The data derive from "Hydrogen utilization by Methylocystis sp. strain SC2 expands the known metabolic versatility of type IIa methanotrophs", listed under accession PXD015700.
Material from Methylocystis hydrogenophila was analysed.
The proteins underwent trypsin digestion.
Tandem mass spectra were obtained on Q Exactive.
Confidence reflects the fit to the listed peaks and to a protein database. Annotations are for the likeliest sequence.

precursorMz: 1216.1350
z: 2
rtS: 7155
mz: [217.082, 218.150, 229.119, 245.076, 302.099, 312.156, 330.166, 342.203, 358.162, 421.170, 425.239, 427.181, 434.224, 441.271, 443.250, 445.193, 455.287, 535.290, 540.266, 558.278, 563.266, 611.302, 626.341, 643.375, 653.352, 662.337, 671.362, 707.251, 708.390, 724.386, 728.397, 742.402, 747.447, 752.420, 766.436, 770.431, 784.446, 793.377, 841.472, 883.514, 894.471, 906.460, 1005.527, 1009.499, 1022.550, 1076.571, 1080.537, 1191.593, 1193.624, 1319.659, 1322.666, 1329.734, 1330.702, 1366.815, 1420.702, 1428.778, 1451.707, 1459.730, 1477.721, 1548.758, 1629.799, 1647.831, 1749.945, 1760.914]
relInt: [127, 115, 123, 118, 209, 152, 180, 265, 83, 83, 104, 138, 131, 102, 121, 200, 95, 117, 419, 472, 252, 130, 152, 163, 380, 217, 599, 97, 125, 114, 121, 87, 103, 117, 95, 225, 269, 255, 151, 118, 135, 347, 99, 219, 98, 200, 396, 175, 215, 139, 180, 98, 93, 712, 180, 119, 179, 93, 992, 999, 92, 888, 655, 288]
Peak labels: [(218.150, "y(2)"), (434.224, "y(4)"), (563.266, "y(5)"), (662.337, "y(6)"), (793.377, "y(7)"), (906.460, "y(8)"), (1005.527, "y(9)"), (1076.571, "y(10)"), (1191.593, "y(11)"), (1319.659, "y(12)"), (1420.702, "y(13)"), (1477.721, "y(14)"), (1548.758, "y(15)"), (1647.831, "y(16)"), (1760.914, "y(17)"), (330.166, "b(3)"), (443.250, "b(4)"), (558.278, "b(5)"), (671.362, "b(6)"), (784.446, "b(7)"), (883.514, "b(8)"), (312.156, "b(3)-H2O"), (425.239, "b(4)-H2O"), (540.266, "b(5)-H2O"), (653.352, "b(6)-H2O"), (766.436, "b(7)-H2O"), (217.082, "int(SE)"), (229.119, "int(LD)"), (342.203, "int(LDL)"), (358.162, "int(ELD)"), (441.271, "int(DLIV)"), (445.193, "int(SELD)"), (455.287, "int(LDLI)")]
Possible identities:
  LSELDLIVAGTQDAVLMVESEAK (0.99)
Modified residues: none
Formula: C105H179N25O38S
Calculated monoisotopic mass: 2430.2564 Da
Mass error: -0.4 ppm
Matched intensity: 62%
Cleavages seen: 18 of 22
Observed mass: 2430.255 Da
Order not shown by the fragments: L1-E3, S20-E21, A22-K23